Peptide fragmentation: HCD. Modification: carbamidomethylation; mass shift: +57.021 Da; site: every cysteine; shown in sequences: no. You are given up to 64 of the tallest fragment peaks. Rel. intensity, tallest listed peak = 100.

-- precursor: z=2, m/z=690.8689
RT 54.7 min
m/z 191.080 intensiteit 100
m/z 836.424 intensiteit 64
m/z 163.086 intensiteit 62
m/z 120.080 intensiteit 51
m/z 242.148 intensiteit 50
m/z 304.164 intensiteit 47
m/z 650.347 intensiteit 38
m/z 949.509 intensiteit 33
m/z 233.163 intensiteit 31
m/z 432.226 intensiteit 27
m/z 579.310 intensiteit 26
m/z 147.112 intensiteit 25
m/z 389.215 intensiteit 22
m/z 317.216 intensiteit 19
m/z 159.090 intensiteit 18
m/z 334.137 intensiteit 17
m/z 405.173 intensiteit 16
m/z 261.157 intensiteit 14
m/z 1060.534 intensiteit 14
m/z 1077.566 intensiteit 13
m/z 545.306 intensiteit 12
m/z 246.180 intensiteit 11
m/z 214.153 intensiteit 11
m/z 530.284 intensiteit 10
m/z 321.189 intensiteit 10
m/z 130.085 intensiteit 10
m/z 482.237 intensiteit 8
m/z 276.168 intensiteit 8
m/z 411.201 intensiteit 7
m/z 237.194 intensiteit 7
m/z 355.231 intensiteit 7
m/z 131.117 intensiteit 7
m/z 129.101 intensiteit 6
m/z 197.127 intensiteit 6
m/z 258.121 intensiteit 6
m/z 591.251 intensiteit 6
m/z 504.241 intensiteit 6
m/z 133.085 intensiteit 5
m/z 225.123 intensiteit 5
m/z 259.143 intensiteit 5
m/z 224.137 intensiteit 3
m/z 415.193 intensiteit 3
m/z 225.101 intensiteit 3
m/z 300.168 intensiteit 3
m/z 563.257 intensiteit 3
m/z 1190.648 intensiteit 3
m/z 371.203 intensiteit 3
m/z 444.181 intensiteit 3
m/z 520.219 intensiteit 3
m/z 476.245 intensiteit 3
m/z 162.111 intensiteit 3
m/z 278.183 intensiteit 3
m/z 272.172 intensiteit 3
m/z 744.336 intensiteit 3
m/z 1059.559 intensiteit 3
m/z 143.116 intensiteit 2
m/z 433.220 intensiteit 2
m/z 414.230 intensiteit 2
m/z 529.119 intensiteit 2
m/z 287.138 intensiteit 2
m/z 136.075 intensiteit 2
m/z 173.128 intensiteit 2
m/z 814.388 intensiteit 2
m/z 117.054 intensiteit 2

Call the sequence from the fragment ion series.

With m/z 690.8689 and charge 2+, the precursor has a neutral mass of 1379.723 Da.

y series from the C-terminal end, starting value H2O + H+ (19.018):
y1 147.112: +128.094 = K
y2 246.180: +99.068 = V
y3 317.216: +71.036 = A
y5 579.310: +262.094 = a gap that may be D + F, or M + M (this step gives no order)
y6 650.347: +71.037 = A
y7 836.424: +186.077 = W
y8 949.509: +113.085 = L/I
y9 1077.566: +128.057 = Q
y10 1190.648: +113.082 = L/I
The last y ion falls 190.08 short of MH+, which corresponds to F with the terminal +43.01

b-ion ladder, read starting at the N-terminus, from a single proton (1.007):
b1 191.080: +190.073 = F with the terminal +43.01
b2 304.164: +113.084 = L/I
b4 545.306: +241.142 = a gap that may be L/I + Q (this step gives no order)

Putting the steps together: (+43.01)-FLQLWA<262.094>AVK. This is not a full sequence. Read L as L or I.

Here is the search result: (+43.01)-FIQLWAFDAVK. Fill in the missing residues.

262.094 Da is FD, whose residues add up to 262.095.
Total: 1379.724 Da calculated, 1379.723 Da from the precursor.

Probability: 99%
Assigned peaks: 120.080 is immonium F, 129.101 is y1-H2O, 130.085 is y1-NH3, 147.112 is y1, 159.090 is immonium W, 163.086 is a1, 191.080 is b1, 214.153 is internal-IQ-CO, 242.148 is internal-IQ, 246.180 is y2, 258.121 is internal-WA, 272.172 is internal-LW-CO, 276.168 is a2, 300.168 is internal-LW, 304.164 is b2, 317.216 is y3, 334.137 is internal-AFD, 355.231 is internal-IQL, 371.203 is internal-LWA, 405.173 is internal-AFDA, 414.230 is y4-H2O, 415.193 is b3-NH3, 520.219 is internal-WAFD, 530.284 is y9-H2O(2+), 545.306 is b4, 579.310 is y5, 650.347 is y6, 836.424 is y7, 949.509 is y8, 1059.559 is y9-H2O, 1060.534 is y9-NH3, 1077.566 is y9, 1190.648 is y10